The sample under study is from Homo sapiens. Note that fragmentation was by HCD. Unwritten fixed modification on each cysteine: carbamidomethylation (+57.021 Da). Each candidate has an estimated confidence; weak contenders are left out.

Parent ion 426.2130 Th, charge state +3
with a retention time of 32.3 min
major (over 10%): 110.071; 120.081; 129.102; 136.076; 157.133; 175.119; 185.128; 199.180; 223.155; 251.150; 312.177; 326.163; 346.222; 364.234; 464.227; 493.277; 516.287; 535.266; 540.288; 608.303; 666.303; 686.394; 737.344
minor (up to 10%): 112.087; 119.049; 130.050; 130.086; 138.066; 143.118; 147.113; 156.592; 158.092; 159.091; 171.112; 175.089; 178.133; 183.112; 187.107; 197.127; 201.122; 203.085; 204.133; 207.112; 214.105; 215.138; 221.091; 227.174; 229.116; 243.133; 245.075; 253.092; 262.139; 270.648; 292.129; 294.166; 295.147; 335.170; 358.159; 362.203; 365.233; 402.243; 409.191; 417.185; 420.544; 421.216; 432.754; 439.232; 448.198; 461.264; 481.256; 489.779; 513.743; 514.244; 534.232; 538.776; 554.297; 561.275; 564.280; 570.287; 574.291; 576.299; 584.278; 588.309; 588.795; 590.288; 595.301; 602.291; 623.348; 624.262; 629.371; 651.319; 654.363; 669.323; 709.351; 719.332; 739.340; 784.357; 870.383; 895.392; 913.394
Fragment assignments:
175.119 y1 +R
312.177 y2 +H
156.592 y2^2
214.105 y3^2 +D
540.288 y4 +L
270.648 y4^2
669.323 y5 +E
335.170 y5^2
784.357 y6 +D
913.394 y7 +E
513.743 y8^2 +L
570.287 y9^2 +L
251.150 b2 +HL
364.234 b3 +L
493.277 b4 +E
608.303 b5 +D
737.344 b6 +E
158.092 y1-17
294.166 y2-18
409.191 y3-18
651.319 y5-18
326.163 y5-18^2
895.392 y7-18
448.198 y7-18^2
346.222 b3-18
590.288 b5-18
719.332 b6-18
223.155 a2
709.351 a6
199.180 LL-28 internal
201.122 LD-28 internal
215.138 LE-28 internal
227.174 LL internal
229.116 LD internal
243.133 LE internal
245.075 ED internal
253.092 DH internal
358.159 LED internal
110.071 imm(H)
112.087 imm(R-17)
514.244 y8^2 isotope
Peptide candidates:
#1 HLLEDELDHR, 99%
Modified residues: none | Matched intensity: 59% | Backbone bonds with an ion: 9 of 9 | From protein: Zinc finger C3HC-type protein 1 (ZC3HC1, Q86WB0) | Species: Homo sapiens | Measured neutral mass: 1275.617 Da